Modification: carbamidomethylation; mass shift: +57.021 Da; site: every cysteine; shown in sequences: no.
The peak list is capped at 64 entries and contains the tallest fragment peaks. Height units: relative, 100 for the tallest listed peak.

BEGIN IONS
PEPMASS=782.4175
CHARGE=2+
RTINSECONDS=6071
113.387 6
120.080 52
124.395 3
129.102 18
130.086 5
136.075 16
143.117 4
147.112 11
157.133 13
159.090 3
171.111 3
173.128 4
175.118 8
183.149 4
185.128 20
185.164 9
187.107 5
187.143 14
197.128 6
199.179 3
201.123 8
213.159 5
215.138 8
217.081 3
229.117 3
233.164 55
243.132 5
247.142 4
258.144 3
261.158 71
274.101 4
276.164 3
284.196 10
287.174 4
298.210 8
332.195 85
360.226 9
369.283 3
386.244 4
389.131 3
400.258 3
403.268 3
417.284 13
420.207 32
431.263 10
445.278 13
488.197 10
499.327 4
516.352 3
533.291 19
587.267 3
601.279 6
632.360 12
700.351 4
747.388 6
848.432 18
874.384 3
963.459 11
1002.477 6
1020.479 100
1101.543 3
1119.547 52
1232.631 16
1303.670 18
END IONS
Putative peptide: FLALVGDTDVISGEK
Certainty: 99%
Elemental formula: C70H114N16O24 | Backbone bonds with an ion: 11 of 14 | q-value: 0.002 | Peptide ends: one end was not made by the enzyme | Order taken from the database: F1-L2, S12-E14
Peak annotations:
y1 +K	147.112
y4 +SGE	420.207
y5 +I	533.291
y6 +V	632.360
y7 +D	747.388
y8 +T	848.432
y9 +D	963.459
y10 +G	1020.479
y11 +V	1119.547
y12 +L	1232.631
y13 +A	1303.670
b2 +FL	261.158
b3 +A	332.195
b4 +L	445.278
y1-H2O	129.102
y1-NH3	130.086
y2-H2O	258.144
y10-H2O	1002.477
y11-H2O	1101.543
a2	233.164
a4	417.284
internal-LA-CO	157.133
internal-IS-CO	173.128
internal-LA	185.128
internal-LV-CO	185.164
internal-IS	201.123
internal-LV	213.159
internal-DT	217.081
internal-GDT	274.101
internal-ALV	284.196
internal-LAL	298.210
internal-GDTD	389.131
F immonium	120.080

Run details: Cleavage enzyme: trypsin. MS2 spectra: HCD, acquired on Q Exactive Plus.